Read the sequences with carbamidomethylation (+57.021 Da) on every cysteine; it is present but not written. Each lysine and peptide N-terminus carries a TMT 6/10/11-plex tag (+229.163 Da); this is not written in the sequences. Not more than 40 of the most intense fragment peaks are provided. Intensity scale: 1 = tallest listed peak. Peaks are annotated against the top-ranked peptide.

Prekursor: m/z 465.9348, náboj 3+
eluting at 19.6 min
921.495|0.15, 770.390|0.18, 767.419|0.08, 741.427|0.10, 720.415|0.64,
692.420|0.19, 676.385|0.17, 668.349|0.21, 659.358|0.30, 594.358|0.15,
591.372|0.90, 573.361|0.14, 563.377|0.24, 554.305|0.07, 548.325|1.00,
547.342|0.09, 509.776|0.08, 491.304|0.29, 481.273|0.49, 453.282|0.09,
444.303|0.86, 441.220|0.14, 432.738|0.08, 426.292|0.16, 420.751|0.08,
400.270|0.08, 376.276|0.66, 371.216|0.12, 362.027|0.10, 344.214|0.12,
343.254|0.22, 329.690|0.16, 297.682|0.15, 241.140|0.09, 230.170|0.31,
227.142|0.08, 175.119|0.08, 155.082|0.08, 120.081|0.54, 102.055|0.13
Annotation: 376.276 is y1; 491.304 is y2; 548.325 is y3; 676.385 is y4; 343.254 is b1; 444.303 is b2; 591.372 is b3; 720.415 is b4; 659.358 is y4-17; 329.690 is y4-18^2; 426.292 is b2-18; 573.361 is b3-18; 563.377 is a3; 692.420 is a4; 102.055 is immonium E; 120.081 is immonium F; 230.170 is whole tag
Top hit: LTFEQGDK
Conf.: 0.99
Formula: C57[13C]8H104N12[15N]2O19 | Calculated monoisotopic mass: 1394.7811 Da | Share of listed intensity explained: 71% | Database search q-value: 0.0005 | Protein match: Ferroxidase-like protein (FOX1, Q8LL91) | Position in protein: 708-715 | Observed mass: 1394.783 Da
Probable co-eluting peptide: NHLFVPGPVNIHER, charge 4, m/z 465.26; its peaks: 175.119 is y1; 441.220 is y3; 481.273 is b2; 554.305 is y4; 594.358 is b3; 668.349 is y5; 741.427 is b4; 767.419 is y6; 921.495 is y8

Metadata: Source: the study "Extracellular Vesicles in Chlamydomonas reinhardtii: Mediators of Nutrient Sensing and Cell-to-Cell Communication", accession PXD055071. The sample derives from Chlamydomonas reinhardtii. Conditions of this sample: material: extracellular vesicles from culture medium. Cleavage enzyme: trypsin. Fragment spectra were generated by HCD and measured on Orbitrap Fusion.